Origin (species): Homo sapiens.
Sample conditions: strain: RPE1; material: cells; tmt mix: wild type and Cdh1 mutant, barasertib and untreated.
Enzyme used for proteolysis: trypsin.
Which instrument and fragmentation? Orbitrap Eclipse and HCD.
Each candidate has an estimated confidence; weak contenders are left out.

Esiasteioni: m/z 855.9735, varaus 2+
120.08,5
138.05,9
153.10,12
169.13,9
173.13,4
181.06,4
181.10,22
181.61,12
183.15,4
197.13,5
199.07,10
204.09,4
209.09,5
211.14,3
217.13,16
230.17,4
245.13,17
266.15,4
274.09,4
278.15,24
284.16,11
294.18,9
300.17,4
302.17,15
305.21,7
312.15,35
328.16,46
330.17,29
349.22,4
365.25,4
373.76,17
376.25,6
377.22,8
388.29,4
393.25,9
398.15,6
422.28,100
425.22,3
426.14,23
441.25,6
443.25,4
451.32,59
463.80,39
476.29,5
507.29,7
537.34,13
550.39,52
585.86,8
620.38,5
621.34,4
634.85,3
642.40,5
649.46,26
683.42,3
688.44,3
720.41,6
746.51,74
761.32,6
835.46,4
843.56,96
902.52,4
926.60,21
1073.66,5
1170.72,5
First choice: (+42.01)-SSILPFT(+79.97)PPVVK(+304.21), probability 0.99
Calculated mass: 1709.9330 Da
Mass error: -0.3 ppm
Bond coverage: 7 of 11
Protein: Mothers against decapentaplegic homolog 2 (SMAD2, Q15796)
Protein positions: 2-13
Order not shown by the fragments: S1-I3, P5-T7
Labelled peaks: {"F immonium": 120.08, "internal PV-CO": 169.13, "internal LP-CO": 183.15, "internal PV": 197.13, "b2-H2O": 199.07, "internal LP": 211.14, "internal PF-CO": 217.13, "internal PF": 245.13, "internal PPV": 294.18, "a3": 302.17, "cleaved tag": 305.21, "b3-H2O": 312.15, "b3": 330.17, "internal PPVV": 393.25, "internal PFT(+79.97)": 426.14, "b4": 443.25, "y1": 451.32, "y6-H3PO4^2": 463.80, "y7-H3PO4^2": 537.34, "y2": 550.39, "y8-H3PO4^2": 585.86, "y8^2": 634.85, "y9-H3PO4^2": 642.40, "y3": 649.46, "y4": 746.51, "y5": 843.56, "y6-H3PO4": 926.60, "y7-H3PO4": 1073.66, "y8-H3PO4": 1170.72}